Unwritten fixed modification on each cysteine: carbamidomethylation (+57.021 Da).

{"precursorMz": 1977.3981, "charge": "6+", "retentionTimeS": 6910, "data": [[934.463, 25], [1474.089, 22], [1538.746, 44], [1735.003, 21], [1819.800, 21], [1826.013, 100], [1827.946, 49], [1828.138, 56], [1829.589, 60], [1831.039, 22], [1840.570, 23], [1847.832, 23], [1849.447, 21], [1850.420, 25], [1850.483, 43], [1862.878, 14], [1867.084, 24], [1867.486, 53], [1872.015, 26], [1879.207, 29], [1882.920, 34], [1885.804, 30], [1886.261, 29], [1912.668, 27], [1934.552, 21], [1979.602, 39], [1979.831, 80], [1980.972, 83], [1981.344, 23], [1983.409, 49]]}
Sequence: none found
Observed mass: 11858.345 Da

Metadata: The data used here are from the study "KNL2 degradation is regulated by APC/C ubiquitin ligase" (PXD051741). Source organism: Arabidopsis thaliana. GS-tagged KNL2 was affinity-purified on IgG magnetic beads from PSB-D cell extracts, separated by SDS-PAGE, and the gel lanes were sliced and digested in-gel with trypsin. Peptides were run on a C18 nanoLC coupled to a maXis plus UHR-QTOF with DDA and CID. Recorded for this sample: extract: IgG bead affinity purification, in-gel tryptic digest. Enzyme: trypsin. What were the spectra measured on? maXis.